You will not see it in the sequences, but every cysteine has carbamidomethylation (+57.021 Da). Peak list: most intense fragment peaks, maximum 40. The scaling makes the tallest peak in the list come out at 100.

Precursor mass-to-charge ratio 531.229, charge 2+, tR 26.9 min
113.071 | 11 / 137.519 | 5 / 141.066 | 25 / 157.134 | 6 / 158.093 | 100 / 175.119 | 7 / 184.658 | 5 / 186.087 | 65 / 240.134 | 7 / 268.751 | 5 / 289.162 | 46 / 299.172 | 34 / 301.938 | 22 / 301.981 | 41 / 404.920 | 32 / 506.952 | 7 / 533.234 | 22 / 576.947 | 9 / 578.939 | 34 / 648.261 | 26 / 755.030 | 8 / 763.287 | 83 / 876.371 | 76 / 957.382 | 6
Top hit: NALDDEDNR
ID confidence: 99%
Calculated monoisotopic mass: 1060.4421 Da; Share of listed intensity explained: 67%; Backbone bonds with an ion: 6 of 8; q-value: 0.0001; Observed mass: 1060.443 Da
Peak annotations:
113.071 | 11 "n/a" / 137.519 | 5 "n/a" / 141.066 | 25 "n/a" / 157.134 | 6 "n/a" / 158.093 | 100 "a2" / 175.119 | 7 "y1" / 184.658 | 5 "n/a" / 186.087 | 65 "b2" / 240.134 | 7 "n/a" / 268.751 | 5 "n/a" / 289.162 | 46 "y2" / 299.172 | 34 "b3" / 301.938 | 22 "n/a" / 301.981 | 41 "n/a" / 404.920 | 32 "n/a" / 506.952 | 7 "n/a" / 533.234 | 22 "y4" / 576.947 | 9 "n/a" / 578.939 | 34 "n/a" / 648.261 | 26 "y5" / 755.030 | 8 "n/a" / 763.287 | 83 "y6" / 876.371 | 76 "y7" / 957.382 | 6 "n/a"

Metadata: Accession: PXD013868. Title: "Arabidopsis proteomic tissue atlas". The sample is from Arabidopsis thaliana. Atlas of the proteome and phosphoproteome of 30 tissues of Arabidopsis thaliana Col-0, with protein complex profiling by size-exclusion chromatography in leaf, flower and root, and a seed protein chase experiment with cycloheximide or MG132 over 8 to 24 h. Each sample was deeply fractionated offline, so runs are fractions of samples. The sample: strain: Columbia-0; genotype: wild type. Peptides were generated by digestion with trypsin. Instrument used: Q Exactive HF. Fragmentation used: HCD.